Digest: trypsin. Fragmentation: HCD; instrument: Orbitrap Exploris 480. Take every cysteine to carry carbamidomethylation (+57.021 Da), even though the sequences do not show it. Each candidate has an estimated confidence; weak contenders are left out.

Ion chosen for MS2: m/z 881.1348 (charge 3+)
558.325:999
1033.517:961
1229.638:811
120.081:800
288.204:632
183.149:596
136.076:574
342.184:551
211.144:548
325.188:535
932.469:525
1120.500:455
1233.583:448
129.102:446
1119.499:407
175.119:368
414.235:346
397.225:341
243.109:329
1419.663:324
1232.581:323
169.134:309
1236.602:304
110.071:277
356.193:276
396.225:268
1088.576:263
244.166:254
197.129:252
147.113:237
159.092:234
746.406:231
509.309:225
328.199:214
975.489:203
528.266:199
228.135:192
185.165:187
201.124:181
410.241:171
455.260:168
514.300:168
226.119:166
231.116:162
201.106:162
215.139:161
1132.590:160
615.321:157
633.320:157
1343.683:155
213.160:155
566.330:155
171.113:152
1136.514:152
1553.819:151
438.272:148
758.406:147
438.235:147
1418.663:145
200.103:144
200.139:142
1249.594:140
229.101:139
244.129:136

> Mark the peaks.
175.119 y1 +R; 288.204 y2 +I; 633.320 y5 +ETD; 746.406 y6 +L; 932.469 y8 +GE; 1033.517 y9 +T; 1132.590 y10 +V; 1229.638 y11 +P; 615.321 y11^2; 1343.683 y12 +N; 1553.819 y14 +PL; 243.109 b3 +AGN; 356.193 b4 +L; 455.260 b5 +V; 975.489 b10; 1088.576 b11 +L; 244.129 y4-NH3^2; 328.199 a4; 325.188 PLN internal; 396.225 GQLP internal; 438.272 LPLN internal; 120.081 immonium F

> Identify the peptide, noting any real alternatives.
AGNLVFTSGQLPLNPVTGELETDIR (prob. 99%)

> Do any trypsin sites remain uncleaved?
No missed sites.

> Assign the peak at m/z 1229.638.
It is y11 at m/z 1229.638: the last 11 residues (PVTGELETDIR), charge 1+.

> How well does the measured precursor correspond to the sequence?
Since the calculated m/z is 881.1326, the error works out to +2.5 ppm.